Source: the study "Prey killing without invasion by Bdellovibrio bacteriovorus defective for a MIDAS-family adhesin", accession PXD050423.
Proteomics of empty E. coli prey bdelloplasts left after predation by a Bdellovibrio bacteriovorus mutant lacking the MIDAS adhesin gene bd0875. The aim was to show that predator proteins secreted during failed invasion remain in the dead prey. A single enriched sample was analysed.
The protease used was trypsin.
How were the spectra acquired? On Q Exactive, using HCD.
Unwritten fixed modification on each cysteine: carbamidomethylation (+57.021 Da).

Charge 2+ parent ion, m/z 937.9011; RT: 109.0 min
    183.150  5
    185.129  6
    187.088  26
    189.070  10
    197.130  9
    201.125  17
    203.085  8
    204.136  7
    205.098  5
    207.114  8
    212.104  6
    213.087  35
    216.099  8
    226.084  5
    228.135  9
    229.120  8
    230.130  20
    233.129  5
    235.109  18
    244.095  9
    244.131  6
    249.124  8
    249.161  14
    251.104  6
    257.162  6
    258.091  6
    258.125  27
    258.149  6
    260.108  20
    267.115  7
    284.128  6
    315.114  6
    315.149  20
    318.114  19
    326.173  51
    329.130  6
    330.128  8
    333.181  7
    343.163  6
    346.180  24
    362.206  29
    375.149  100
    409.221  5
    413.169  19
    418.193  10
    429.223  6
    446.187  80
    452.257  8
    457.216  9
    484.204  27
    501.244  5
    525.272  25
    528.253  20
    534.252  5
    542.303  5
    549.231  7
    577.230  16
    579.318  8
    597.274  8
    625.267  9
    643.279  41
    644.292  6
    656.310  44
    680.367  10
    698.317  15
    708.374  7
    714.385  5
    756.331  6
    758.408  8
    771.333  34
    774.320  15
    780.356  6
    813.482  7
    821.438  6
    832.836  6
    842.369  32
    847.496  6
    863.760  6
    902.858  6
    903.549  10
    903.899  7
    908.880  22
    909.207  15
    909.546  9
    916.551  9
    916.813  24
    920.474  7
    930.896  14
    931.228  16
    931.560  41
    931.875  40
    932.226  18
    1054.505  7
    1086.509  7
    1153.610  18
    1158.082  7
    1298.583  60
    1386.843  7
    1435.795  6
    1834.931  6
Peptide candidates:
* GMWAMPDLMADMYSQK (confident, 99%)
Elemental formula: C81H123N19O24S4; Calculated mass: 1873.7871 Da; Share of listed intensity explained: 41%; Cleavages seen: 10 of 15; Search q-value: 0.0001; Order not shown by the fragments: G1-M2, P6-D7, L8-M9, S14-K16
Fragment annotation: 189.070: b2, 257.162: y2-H2O, 258.149: y2-NH3, 318.114: int. MAD, 326.173: int. PDL, 362.206: y3, 375.149: b3, 418.193: a4, 446.187: b4, 457.216: int. MPDL, 525.272: y4, 528.253: int. PDLMA, 549.231: a5, 577.230: b5, 643.279: int. PDLMAD, 656.310: y5, 771.333: y6, 842.369: y7, 1086.509: y9, 1298.583: y11